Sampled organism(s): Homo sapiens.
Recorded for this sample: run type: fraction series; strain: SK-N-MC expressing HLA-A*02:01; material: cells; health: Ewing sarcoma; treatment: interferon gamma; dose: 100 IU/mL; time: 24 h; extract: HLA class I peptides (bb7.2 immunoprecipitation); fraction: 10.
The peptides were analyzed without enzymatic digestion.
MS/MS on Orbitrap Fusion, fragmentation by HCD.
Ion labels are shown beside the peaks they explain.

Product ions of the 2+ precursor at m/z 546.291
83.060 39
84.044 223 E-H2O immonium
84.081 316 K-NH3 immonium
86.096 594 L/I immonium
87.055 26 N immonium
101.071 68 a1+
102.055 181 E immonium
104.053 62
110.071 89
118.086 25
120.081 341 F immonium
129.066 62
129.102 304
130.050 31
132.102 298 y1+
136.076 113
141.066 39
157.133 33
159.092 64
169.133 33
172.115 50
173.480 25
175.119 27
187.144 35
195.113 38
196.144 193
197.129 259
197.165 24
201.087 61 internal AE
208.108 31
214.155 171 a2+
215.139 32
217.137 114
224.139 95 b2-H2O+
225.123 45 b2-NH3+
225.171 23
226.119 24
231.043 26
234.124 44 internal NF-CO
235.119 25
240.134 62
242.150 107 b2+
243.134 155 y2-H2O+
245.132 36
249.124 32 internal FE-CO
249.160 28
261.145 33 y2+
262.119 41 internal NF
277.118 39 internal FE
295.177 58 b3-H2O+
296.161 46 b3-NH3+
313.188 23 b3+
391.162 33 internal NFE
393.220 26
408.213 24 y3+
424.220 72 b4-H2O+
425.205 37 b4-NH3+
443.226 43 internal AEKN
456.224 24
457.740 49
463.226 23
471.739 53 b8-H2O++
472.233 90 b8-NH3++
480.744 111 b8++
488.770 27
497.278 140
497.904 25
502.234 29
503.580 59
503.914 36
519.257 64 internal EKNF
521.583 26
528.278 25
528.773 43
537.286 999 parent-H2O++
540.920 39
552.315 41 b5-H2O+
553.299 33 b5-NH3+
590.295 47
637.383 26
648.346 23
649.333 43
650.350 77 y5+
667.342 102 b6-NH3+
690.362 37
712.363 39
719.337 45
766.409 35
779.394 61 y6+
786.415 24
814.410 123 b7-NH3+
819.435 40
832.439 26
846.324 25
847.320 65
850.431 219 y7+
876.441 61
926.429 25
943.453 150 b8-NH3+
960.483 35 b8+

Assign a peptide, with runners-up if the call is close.
QLAEKNFEL (confidence 0.99)

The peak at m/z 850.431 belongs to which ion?
The ion observed at m/z 850.431 is y7+. It represents the last 7 residues (AEKNFEL), charge 1+.

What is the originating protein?
Multifunctional protein CAD (CAD, P27708), residues 1383 to 1391.